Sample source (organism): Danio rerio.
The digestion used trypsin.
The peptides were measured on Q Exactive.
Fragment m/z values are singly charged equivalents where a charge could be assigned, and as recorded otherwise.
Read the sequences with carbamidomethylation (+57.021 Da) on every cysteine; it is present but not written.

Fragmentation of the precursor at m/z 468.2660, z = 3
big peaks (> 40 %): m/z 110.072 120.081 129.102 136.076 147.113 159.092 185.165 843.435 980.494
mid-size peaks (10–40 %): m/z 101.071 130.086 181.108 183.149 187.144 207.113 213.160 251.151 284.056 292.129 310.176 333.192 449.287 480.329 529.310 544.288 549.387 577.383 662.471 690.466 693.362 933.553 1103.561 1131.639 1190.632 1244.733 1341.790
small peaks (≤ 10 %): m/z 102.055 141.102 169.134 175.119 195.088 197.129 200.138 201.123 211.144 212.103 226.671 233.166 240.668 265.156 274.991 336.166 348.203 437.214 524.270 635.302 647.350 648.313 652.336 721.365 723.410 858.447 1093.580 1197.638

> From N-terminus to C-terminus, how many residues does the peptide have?
A total of 12 residues.

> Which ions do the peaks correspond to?
immonium E = 102.06, immonium H = 110.07, y1-H2O = 129.10, y1-NH3 = 130.09, y1 = 147.11, immonium W = 159.09, int(LP-CO) = 183.15, a2 = 185.17, int(HG) = 195.09, int(LP) = 211.14, int(PN) = 212.10, b2 = 213.16, int(LH) = 251.15, y2 = 333.19, int(PLH) = 348.20, int(HGLE) = 437.21, y4 = 544.29, int(PLHGLE) = 647.35, y7 = 843.44, y8 = 980.49, y9 = 1093.58, y10 = 1190.63

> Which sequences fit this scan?
VLPLHGLEPNWK (0.99)